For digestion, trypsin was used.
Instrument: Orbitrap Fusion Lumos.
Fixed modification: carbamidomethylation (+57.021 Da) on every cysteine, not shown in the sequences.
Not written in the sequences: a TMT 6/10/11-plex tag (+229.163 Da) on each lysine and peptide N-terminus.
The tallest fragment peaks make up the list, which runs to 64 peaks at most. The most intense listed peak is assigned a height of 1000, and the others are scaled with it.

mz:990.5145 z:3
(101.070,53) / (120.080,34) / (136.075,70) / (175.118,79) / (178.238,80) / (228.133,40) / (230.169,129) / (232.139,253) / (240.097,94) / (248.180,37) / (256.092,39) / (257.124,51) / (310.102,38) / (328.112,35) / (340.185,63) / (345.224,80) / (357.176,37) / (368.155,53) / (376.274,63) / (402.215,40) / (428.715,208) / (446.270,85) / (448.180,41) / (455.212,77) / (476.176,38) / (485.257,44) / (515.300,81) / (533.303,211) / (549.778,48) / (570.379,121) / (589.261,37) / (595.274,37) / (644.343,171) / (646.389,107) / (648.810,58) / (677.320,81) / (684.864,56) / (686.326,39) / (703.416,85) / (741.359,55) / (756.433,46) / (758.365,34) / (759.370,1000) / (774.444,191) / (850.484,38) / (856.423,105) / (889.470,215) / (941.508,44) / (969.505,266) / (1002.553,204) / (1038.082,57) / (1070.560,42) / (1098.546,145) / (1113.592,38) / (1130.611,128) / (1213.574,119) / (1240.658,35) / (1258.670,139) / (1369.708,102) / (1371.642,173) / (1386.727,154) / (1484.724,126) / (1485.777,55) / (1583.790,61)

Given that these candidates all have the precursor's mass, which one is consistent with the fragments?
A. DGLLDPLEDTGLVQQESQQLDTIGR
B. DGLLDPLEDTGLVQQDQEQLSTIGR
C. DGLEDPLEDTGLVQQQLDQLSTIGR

(C)
Matched b and y ion counts: 6 for A, 9 for B and 23 for C.

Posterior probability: 99%
Explained peaks: {"101.070": "imm. Q", "175.118": "y1", "228.133": "VQ internal", "230.169": "whole tag", "232.139": "y2", "257.124": "QQ internal", "340.185": "PLE internal", "345.224": "y3", "357.176": "QLD internal", "402.215": "b2", "446.270": "y4", "455.212": "LEDP internal", "515.300": "b3", "533.303": "y5", "644.343": "b4", "646.389": "y6", "684.864": "y12-H2O++", "741.359": "b5-H2O", "756.433": "y7-H2O", "759.370": "b5", "774.444": "y7", "856.423": "b6", "889.470": "y8", "941.508": "a7", "969.505": "b7", "1002.553": "y9", "1098.546": "b8", "1113.592": "y10-NH3", "1130.611": "y10", "1213.574": "b9", "1240.658": "y11-H2O", "1258.670": "y11", "1369.708": "y12-NH3", "1371.642": "b11", "1386.727": "y12", "1484.724": "b12", "1583.790": "b13"}